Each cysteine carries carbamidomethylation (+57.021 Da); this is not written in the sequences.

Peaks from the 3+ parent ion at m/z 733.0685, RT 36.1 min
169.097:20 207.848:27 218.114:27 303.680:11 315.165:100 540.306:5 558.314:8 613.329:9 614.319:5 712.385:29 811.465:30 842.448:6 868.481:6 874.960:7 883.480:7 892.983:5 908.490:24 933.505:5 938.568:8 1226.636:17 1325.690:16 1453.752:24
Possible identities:
#1 RVEVEVVGTQEVQKTTVPAQ (0.90)
Modified residues: none
Elemental formula: C94H161N27O33
Monoisotopic mass: 2196.1750 Da
Error: +3.9 ppm
Matched intensity: 75%
Cleavages seen: 9 of 19
Neutral mass: 2196.184 Da
Residues the ladder does not order: R1-E5, T9-E11, K14-V17, A19-Q20
Ion assignments:
169.097 20 internal PA
207.848 27 n/a
218.114 27 y2
303.680 11 n/a
315.165 100 y3
540.306 5 b10-H2O²⁺
558.314 8 n/a
613.329 9 b5
614.319 5 n/a
712.385 29 b6
811.465 30 b7
842.448 6 n/a
868.481 6 b8
874.960 7 n/a
883.480 7 b16-H2O²⁺
892.983 5 n/a
908.490 24 n/a
933.505 5 b17-NH3²⁺
938.568 8 n/a
1226.636 17 b11
1325.690 16 b12
1453.752 24 b13

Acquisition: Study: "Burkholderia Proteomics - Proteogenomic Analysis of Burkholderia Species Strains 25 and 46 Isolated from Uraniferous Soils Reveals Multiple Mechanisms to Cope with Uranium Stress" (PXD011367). Species of origin: Burkholderia sp. H5.7(2011). Cleavage enzyme: trypsin. The instrument used was Q Exactive.